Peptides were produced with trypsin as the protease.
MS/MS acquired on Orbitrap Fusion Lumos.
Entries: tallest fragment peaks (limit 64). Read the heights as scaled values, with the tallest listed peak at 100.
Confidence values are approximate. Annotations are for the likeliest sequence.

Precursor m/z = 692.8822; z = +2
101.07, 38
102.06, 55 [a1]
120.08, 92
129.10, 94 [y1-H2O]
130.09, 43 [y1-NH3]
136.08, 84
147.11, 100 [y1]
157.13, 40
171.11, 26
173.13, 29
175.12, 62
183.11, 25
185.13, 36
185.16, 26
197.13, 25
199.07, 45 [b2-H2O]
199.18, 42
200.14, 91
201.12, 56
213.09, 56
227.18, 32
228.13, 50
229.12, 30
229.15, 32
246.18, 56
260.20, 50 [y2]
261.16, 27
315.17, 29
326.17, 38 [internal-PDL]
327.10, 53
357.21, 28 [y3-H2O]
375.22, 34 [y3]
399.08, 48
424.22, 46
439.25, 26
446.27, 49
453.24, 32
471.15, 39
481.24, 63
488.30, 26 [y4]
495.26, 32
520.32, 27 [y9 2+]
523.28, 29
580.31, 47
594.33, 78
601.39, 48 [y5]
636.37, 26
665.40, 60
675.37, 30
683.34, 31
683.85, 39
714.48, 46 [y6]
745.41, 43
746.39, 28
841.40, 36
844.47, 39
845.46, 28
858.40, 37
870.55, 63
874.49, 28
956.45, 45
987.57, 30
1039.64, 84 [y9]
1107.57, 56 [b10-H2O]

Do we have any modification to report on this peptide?
The answer is no.

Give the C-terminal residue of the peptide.
K (lysine).

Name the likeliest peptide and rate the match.
ESEPDLLLLDLK 99%

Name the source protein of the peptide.
Transcriptional regulator, LuxR family (VC_2702, Q9KNN0), residues 49 to 60.